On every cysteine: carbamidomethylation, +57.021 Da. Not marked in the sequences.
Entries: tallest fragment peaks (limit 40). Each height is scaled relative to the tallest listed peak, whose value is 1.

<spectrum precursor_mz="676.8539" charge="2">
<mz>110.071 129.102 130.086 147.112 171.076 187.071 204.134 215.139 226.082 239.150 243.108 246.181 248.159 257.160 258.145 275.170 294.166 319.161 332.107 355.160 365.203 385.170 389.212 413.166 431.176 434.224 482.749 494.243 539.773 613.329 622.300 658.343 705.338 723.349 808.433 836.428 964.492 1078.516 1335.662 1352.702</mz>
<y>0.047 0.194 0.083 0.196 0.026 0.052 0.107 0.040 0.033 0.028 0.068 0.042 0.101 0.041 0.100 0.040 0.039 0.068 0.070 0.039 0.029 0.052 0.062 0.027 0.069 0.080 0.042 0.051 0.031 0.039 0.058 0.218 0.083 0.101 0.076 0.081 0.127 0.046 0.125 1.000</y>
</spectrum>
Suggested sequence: RHAEQTLQNQK - very high, 99%
PTMs: none; Molecular formula: C55H93N21O19; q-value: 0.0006; Precursor neutral mass: 1351.693 Da; Stretches of unproven order: R1-H2
What each peak is: y(1) 147.112, y(2) 275.170, y(3) 389.212, b(2) 294.166, b(3) 365.203, b(4) 494.243, b(5) 622.300, b(6) 723.349, b(7) 836.428, b(8) 964.492, b(8)²⁺ 482.749, b(9)²⁺ 539.773, y(1)-H2O 129.102, y(1)-NH3 130.086, y(2)-H2O 257.160, y(2)-NH3 258.145, y(5)-NH3 613.329, b(6)-H2O 705.338, a(7) 808.433, precursor 1352.702, immonium H 110.071

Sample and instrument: The peptides come from proteins digested with trypsin. The peptides were measured on Q Exactive. The software merged each recognised isotope cluster into one peak at charge 1.